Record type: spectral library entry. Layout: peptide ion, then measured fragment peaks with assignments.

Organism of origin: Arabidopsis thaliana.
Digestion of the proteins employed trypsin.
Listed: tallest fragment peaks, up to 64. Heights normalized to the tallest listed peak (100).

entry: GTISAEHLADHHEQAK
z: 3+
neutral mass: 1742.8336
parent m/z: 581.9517
| peak | m/z (Th) | RelativeIntensity | Ion |
| :-: | :-: | :-: | :-: |
| 1 | 147.112 | 11 | y1 |
| 2 | 159.076 | 12 | b2 |
| 3 | 183.112 | 4 |  |
| 4 | 187.143 | 15 |  |
| 5 | 191.117 | 10 |  |
| 6 | 201.124 | 4 | y2-NH3 |
| 7 | 204.134 | 13 |  |
| 8 | 218.149 | 5 | y2 |
| 9 | 219.112 | 6 |  |
| 10 | 221.102 | 5 |  |
| 11 | 228.133 | 10 |  |
| 12 | 239.113 | 16 | internal EH-CO |
| 13 | 249.097 | 12 | internal EH-H2O |
| 14 | 254.149 | 14 | b3-H2O |
| 15 | 267.107 | 25 | internal EH |
| 16 | 295.103 | 4 |  |
| 17 | 320.134 | 6 | internal AEH-H2O |
| 18 | 338.144 | 5 | internal AEH |
| 19 | 341.108 | 4 |  |
| 20 | 375.186 | 7 | y6 2+ |
| 21 | 425.173 | 11 | internal SAEH |
| 22 | 437.213 | 4 | internal HLAD |
| 23 | 457.238 | 5 | y4-H2O |
| 24 | 470.269 | 12 |  |
| 25 | 475.248 | 11 | y4 |
| 26 | 491.273 | 4 |  |
| 27 | 510.264 | 6 |  |
| 28 | 538.261 | 15 |  |
| 29 | 573.253 | 18 |  |
| 30 | 574.288 | 11 |  |
| 31 | 584.310 | 5 |  |
| 32 | 593.288 | 30 | y10 2+ |
| 33 | 605.295 | 4 |  |
| 34 | 609.294 | 4 |  |
| 35 | 612.305 | 14 | y5 |
| 36 | 663.788 | 6 |  |
| 37 | 677.366 | 4 |  |
| 38 | 684.326 | 3 | y12-H2O 2+ |
| 39 | 689.316 | 16 |  |
| 40 | 693.328 | 42 | y12 2+ |
| 41 | 697.401 | 4 |  |
| 42 | 718.281 | 5 |  |
| 43 | 724.324 | 13 |  |
| 44 | 727.837 | 24 | y13-H2O 2+ |
| 45 | 736.843 | 100 | y13 2+ |
| 46 | 749.361 | 28 | y6 |
| 47 | 784.885 | 5 |  |
| 48 | 793.385 | 31 | y14 2+ |
| 49 | 806.377 | 6 |  |
| 50 | 817.380 | 15 |  |
| 51 | 825.449 | 6 |  |
| 52 | 850.403 | 4 |  |
| 53 | 862.406 | 20 |  |
| 54 | 896.485 | 46 |  |
| 55 | 920.427 | 12 |  |
| 56 | 933.459 | 26 |  |
| 57 | 935.428 | 35 | y8 |
| 58 | 946.421 | 19 |  |
| 59 | 986.044 | 4 |  |
| 60 | 998.443 | 5 |  |
| 61 | 1017.456 | 12 |  |
| 62 | 1025.529 | 21 |  |
| 63 | 1031.491 | 6 | y9-NH3 |
| 64 | 1048.512 | 35 | y9 |
Reliability: almost certain, 99%

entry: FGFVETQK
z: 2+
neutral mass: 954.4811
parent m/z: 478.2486
| peak | m/z (Th) | RelativeIntensity | Ion |
| :-: | :-: | :-: | :-: |
| 1 | 141.065 | 13 |  |
| 2 | 147.112 | 16 | y1 |
| 3 | 159.076 | 18 |  |
| 4 | 173.130 | 2 |  |
| 5 | 175.118 | 4 |  |
| 6 | 177.102 | 28 | a2 |
| 7 | 187.071 | 10 |  |
| 8 | 205.098 | 30 | b2 |
| 9 | 213.086 | 3 |  |
| 10 | 217.139 | 3 |  |
| 11 | 219.150 | 16 | internal FV-CO |
| 12 | 222.125 | 2 |  |
| 13 | 229.119 | 3 | internal VE |
| 14 | 230.113 | 12 | internal TQ |
| 15 | 235.144 | 8 |  |
| 16 | 239.150 | 3 |  |
| 17 | 240.132 | 3 |  |
| 18 | 247.075 | 4 |  |
| 19 | 247.143 | 9 | internal FV |
| 20 | 250.118 | 4 |  |
| 21 | 257.161 | 9 | y2-H2O |
| 22 | 258.145 | 14 | y2-NH3 |
| 23 | 260.196 | 6 |  |
| 24 | 275.171 | 12 | y2 |
| 25 | 278.366 | 2 |  |
| 26 | 279.203 | 2 |  |
| 27 | 303.885 | 2 |  |
| 28 | 304.165 | 4 | internal GFV |
| 29 | 307.141 | 2 |  |
| 30 | 312.154 | 3 |  |
| 31 | 323.168 | 2 |  |
| 32 | 338.179 | 2 |  |
| 33 | 352.165 | 14 | b3 |
| 34 | 358.204 | 2 | y3-H2O |
| 35 | 376.219 | 34 | y3 |
| 36 | 378.164 | 19 |  |
| 37 | 384.703 | 2 |  |
| 38 | 391.237 | 4 |  |
| 39 | 423.240 | 2 |  |
| 40 | 433.207 | 4 | internal GFVE |
| 41 | 451.224 | 2 |  |
| 42 | 459.223 | 3 |  |
| 43 | 469.238 | 5 | precursor-H2O 2+ |
| 44 | 487.252 | 18 | y4-H2O |
| 45 | 490.252 | 3 |  |
| 46 | 505.261 | 49 | y4 |
| 47 | 517.759 | 8 |  |
| 48 | 566.294 | 4 |  |
| 49 | 604.330 | 62 | y5 |
| 50 | 679.372 | 11 |  |
| 51 | 751.397 | 41 | y6 |
| 52 | 768.398 | 26 |  |
| 53 | 790.411 | 4 | y7-H2O |
| 54 | 808.420 | 100 | y7 |
| 55 | 926.952 | 3 |  |
Reliability: almost certain, 99%

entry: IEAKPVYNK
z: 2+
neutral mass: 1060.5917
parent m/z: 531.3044
| peak | m/z (Th) | RelativeIntensity | Ion |
| :-: | :-: | :-: | :-: |
| 1 | 147.113 | 13 | y1 |
| 2 | 152.034 | 2 |  |
| 3 | 169.061 | 6 |  |
| 4 | 169.134 | 7 | internal PV-CO |
| 5 | 175.120 | 9 |  |
| 6 | 183.149 | 3 |  |
| 7 | 186.088 | 9 |  |
| 8 | 197.129 | 12 | internal PV |
| 9 | 200.139 | 27 | internal AK |
| 10 | 209.092 | 3 |  |
| 11 | 211.145 | 5 |  |
| 12 | 215.139 | 42 | a2 |
| 13 | 226.120 | 10 |  |
| 14 | 243.134 | 39 | b2 |
| 15 | 244.131 | 3 | y2-NH3 |
| 16 | 244.167 | 13 |  |
| 17 | 261.156 | 16 | y2 |
| 18 | 289.162 | 6 |  |
| 19 | 310.672 | 3 | y5 2+ |
| 20 | 314.171 | 6 | b3 |
| 21 | 320.136 | 2 |  |
| 22 | 325.223 | 2 | internal KPV |
| 23 | 340.188 | 10 |  |
| 24 | 355.199 | 6 |  |
| 25 | 358.182 | 3 |  |
| 26 | 360.193 | 11 | internal PVY |
| 27 | 376.193 | 9 |  |
| 28 | 391.634 | 3 |  |
| 29 | 396.107 | 3 |  |
| 30 | 401.215 | 3 |  |
| 31 | 424.220 | 26 | y3 |
| 32 | 442.262 | 2 | b4 |
| 33 | 443.202 | 3 |  |
| 34 | 465.757 | 18 | y8-H2O 2+ |
| 35 | 474.235 | 8 | internal PVYN |
| 36 | 475.662 | 4 |  |
| 37 | 481.664 | 10 |  |
| 38 | 488.286 | 8 | internal KPVY |
| 39 | 490.668 | 13 |  |
| 40 | 492.244 | 3 |  |
| 41 | 507.295 | 3 |  |
| 42 | 523.298 | 2 |  |
| 43 | 559.323 | 2 |  |
| 44 | 583.348 | 21 |  |
| 45 | 585.306 | 6 |  |
| 46 | 602.328 | 3 |  |
| 47 | 603.317 | 13 | y5-NH3 |
| 48 | 620.341 | 100 | y5 |
| 49 | 631.304 | 4 |  |
| 50 | 634.287 | 2 |  |
| 51 | 638.393 | 3 | b6 |
| 52 | 639.267 | 8 |  |
| 53 | 692.375 | 2 |  |
| 54 | 714.393 | 6 |  |
| 55 | 731.419 | 3 |  |
| 56 | 748.436 | 15 | y6 |
| 57 | 768.422 | 18 |  |
| 58 | 784.423 | 2 | b7-NH3 |
| 59 | 801.454 | 13 | b7 |
| 60 | 819.473 | 65 | y7 |
| 61 | 905.414 | 2 |  |
| 62 | 916.487 | 2 |  |
| 63 | 931.491 | 12 | y8-NH3 |
| 64 | 948.515 | 31 | y8 |
Reliability: almost certain, 99%

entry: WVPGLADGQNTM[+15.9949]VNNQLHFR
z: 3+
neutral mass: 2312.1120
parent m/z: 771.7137
| peak | m/z (Th) | RelativeIntensity | Ion |
| :-: | :-: | :-: | :-: |
| 1 | 155.081 | 22 | internal PG |
| 2 | 159.091 | 11 | immonium W |
| 3 | 175.119 | 13 | y1 |
| 4 | 186.127 | 15 |  |
| 5 | 187.086 | 11 |  |
| 6 | 201.123 | 11 |  |
| 7 | 213.138 | 11 |  |
| 8 | 229.117 | 6 |  |
| 9 | 241.133 | 30 |  |
| 10 | 243.126 | 6 |  |
| 11 | 258.159 | 58 | a2 |
| 12 | 268.164 | 20 | internal PGL |
| 13 | 286.154 | 10 | b2 |
| 14 | 311.207 | 6 |  |
| 15 | 322.186 | 23 | y2 |
| 16 | 339.201 | 12 | internal PGLA |
| 17 | 358.159 | 7 |  |
| 18 | 418.696 | 11 |  |
| 19 | 427.702 | 8 |  |
| 20 | 454.228 | 28 | internal PGLAD |
| 21 | 459.242 | 35 | y3 |
| 22 | 539.329 | 7 |  |
| 23 | 572.330 | 18 | y4 |
| 24 | 639.311 | 9 |  |
| 25 | 649.652 | 9 |  |
| 26 | 655.328 | 22 |  |
| 27 | 670.985 | 20 |  |
| 28 | 676.659 | 59 | y18 3+ |
| 29 | 700.390 | 10 | y5 |
| 30 | 753.346 | 7 |  |
| 31 | 755.873 | 6 | y13-CH4SO 2+ |
| 32 | 779.364 | 6 | y13-NH3 2+ |
| 33 | 787.876 | 18 | y13 2+ |
| 34 | 814.429 | 19 | y6 |
| 35 | 827.463 | 24 |  |
| 36 | 836.380 | 11 | y14-H2O 2+ |
| 37 | 845.388 | 16 | y14 2+ |
| 38 | 848.909 | 8 | y15-CH4SO 2+ |
| 39 | 854.401 | 10 |  |
| 40 | 872.395 | 8 | y15-NH3 2+ |
| 41 | 880.906 | 20 | y15 2+ |
| 42 | 911.443 | 8 | y7-NH3 |
| 43 | 928.471 | 44 | y7 |
| 44 | 933.961 | 8 | y17-CH4SO 2+ |
| 45 | 937.444 | 12 | y16 2+ |
| 46 | 939.444 | 6 |  |
| 47 | 942.484 | 16 |  |
| 48 | 965.962 | 19 | y17 2+ |
| 49 | 973.978 | 14 |  |
| 50 | 982.486 | 56 | y18-CH4SO 2+ |
| 51 | 1005.974 | 20 | y18-NH3 2+ |
| 52 | 1014.486 | 100 | y18 2+ |
| 53 | 1027.541 | 24 | y8 |
| 54 | 1071.526 | 14 |  |
| 55 | 1110.573 | 11 | y9-CH4SO |
| 56 | 1174.574 | 9 | y9 |
| 57 | 1184.612 | 8 |  |
| 58 | 1211.614 | 8 |  |
| 59 | 1275.631 | 7 | y10 |
| 60 | 1313.660 | 6 |  |
| 61 | 1325.667 | 9 | y11-CH4SO |
| 62 | 1389.664 | 9 | y11 |
| 63 | 1510.752 | 9 | y13-CH4SO |
| 64 | 1574.758 | 11 |  |
Reliability: almost certain, 99%

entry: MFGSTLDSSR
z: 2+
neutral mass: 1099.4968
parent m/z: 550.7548
| peak | m/z (Th) | RelativeIntensity | Ion |
| :-: | :-: | :-: | :-: |
| 1 | 158.094 | 2 | y1-NH3 |
| 2 | 175.118 | 5 | y1 |
| 3 | 177.100 | 2 |  |
| 4 | 183.148 | 1 |  |
| 5 | 206.099 | 17 |  |
| 6 | 221.127 | 1 |  |
| 7 | 225.096 | 2 |  |
| 8 | 228.096 | 1 |  |
| 9 | 251.120 | 45 | a2 |
| 10 | 279.114 | 7 | b2 |
| 11 | 336.137 | 3 | b3 |
| 12 | 349.181 | 16 | y3 |
| 13 | 464.207 | 10 | y4 |
| 14 | 487.296 | 4 |  |
| 15 | 490.222 | 1 |  |
| 16 | 577.287 | 8 | y5 |
| 17 | 629.298 | 1 |  |
| 18 | 678.339 | 11 | y6 |
| 19 | 765.368 | 13 | y7 |
| 20 | 786.370 | 2 |  |
| 21 | 804.380 | 10 | y8-H2O |
| 22 | 822.389 | 100 | y8 |
| 23 | 969.459 | 32 | y9 |
| 24 | 980.462 | 1 |  |
Reliability: almost certain, 99%